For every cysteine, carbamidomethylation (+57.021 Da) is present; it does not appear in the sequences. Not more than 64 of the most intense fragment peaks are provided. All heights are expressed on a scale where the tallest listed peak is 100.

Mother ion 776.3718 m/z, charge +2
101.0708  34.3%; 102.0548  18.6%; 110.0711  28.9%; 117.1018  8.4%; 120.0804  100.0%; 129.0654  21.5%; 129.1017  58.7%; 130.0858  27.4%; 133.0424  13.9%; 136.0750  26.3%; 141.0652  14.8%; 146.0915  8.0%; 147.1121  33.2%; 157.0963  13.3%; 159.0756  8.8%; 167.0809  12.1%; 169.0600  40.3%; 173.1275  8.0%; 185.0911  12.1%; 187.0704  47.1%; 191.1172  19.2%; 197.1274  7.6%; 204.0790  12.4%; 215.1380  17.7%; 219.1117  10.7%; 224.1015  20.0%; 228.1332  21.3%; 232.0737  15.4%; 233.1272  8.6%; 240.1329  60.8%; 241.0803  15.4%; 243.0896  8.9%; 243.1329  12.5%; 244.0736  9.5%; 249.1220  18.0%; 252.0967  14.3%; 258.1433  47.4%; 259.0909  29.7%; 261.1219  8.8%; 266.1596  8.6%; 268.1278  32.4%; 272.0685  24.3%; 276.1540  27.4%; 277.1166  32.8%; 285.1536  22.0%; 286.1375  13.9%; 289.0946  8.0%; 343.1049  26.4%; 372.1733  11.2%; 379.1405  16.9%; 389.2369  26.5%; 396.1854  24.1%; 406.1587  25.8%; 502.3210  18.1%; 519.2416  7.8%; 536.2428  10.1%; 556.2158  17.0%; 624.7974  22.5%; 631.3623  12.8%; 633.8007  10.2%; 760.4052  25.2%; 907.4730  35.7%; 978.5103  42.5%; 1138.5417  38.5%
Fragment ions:
147.1121: y1 +K
276.1540: y2 +E
389.2369: y3 +I
502.3210: y4 +L
631.3623: y5 +E
760.4052: y6 +E
907.4730: y7 +F
978.5103: y8 +A
1138.5417: y9 +C
633.8007: y10++ +Q
187.0704: b2 +EG
286.1375: b3 +V
129.1017: y1-H2O
130.0858: y1-NH3
624.7974: y10-H2O++
169.0600: b2-H2O
268.1278: b3-H2O
396.1854: b4-H2O
556.2158: b5-H2O
102.0548: a1
159.0756: a2
258.1433: a3
157.0963: internal-GV
191.1172: internal-AF-CO
204.0790: internal-CA-CO
215.1380: internal-EL-CO
219.1117: internal-AF
228.1332: internal-VQ
232.0737: internal-CA
241.0803: internal-EE-H2O
243.1329: internal-EL
249.1220: internal-FE-CO
259.0909: internal-EE
277.1166: internal-FE
285.1536: internal-GVQ
289.0946: internal-QC
372.1733: internal-EEL
379.1405: internal-CAF
406.1587: internal-FEE
519.2416: internal-FEEL
101.0708: immonium Q
120.0804: immonium F
133.0424: immonium C(cam)
Plausible peptides:
  EGVQCAFEELIEK (secure)
Modified residues: only the fixed ones; Error: +0.2 ppm; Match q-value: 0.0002; Source protein: small monomeric GTPase (Bma-rab-18, A0A1I9G785); Protein's organism: Brugia malayi; Residues the ladder does not order: E1-G2

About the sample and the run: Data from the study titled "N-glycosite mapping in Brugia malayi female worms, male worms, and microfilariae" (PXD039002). Taxon: Brugia malayi. Sample details: material: microfilariae; time: microfilariae; treatment: PNGase F deglycosylation in 18O water; extract: total tryptic peptides (no enrichment). Proteolysis: trypsin. Acquired on Q Exactive with HCD.